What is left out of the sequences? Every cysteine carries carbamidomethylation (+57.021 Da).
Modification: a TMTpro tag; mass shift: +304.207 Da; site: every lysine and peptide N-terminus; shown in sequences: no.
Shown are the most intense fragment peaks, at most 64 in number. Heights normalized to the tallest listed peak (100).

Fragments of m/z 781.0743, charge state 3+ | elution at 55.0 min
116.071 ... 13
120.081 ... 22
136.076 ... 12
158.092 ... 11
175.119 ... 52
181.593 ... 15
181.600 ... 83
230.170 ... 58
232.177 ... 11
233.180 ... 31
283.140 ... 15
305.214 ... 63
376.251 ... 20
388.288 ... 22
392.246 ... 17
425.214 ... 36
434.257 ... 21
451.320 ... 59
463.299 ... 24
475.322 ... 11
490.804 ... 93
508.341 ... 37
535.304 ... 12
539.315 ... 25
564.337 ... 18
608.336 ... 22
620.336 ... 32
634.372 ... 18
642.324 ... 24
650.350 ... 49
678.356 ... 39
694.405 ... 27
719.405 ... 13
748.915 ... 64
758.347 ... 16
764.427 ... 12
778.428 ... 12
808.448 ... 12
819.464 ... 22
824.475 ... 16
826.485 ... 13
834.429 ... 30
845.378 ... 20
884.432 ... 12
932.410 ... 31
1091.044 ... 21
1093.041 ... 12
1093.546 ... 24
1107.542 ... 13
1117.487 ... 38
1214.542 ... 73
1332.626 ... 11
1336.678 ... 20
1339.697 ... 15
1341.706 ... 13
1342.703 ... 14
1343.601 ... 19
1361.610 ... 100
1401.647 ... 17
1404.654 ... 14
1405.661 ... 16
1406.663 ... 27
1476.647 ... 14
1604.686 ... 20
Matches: {"KQDFPGQSSGFEYSR": 0.99}
Modified residues: only the fixed ones
Monoisotopic mass: 2340.1996 Da
Precursor error: +0.6 ppm
Intensity explained: 41%
Cleavages seen: 10 of 14
From protein: Cystathionine gamma-lyase (Cth, Q8VCN5)
Position in protein: 47-61
Species: Mus musculus
Precursor neutral mass: 2340.201 Da
Cleavage: one end was not made by the enzyme
Order taken from the database: G6-Q7, G10-E12, Y13-S14
Marked peaks:
175.119	y1
425.214	y3
758.347	y6
845.378	y7
932.410	y8
1117.487	y10
1214.542	y11
1361.610	y12
1476.647	y13
1604.686	y14
490.804	b3(2+)
564.337	b4(2+)
748.915	b8(2+)
158.092	y1-NH3
1343.601	y12-H2O
283.140	internal PGQ
120.081	imm(F)
136.076	imm(Y)
305.214	cleaved tag

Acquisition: The sample material stems from Mus musculus. The sample: material: liver; mixed channels: liver from 8 mouse strains (129S1/SvImJ, A/J, C57BL/6J, CAST/EiJ, NOD/ShiLtJ, NZO/HlLtJ, PWK/PhJ, WSB/EiJ). Proteolysis was carried out with trypsin. MS2 spectra: HCD, acquired on Orbitrap Eclipse.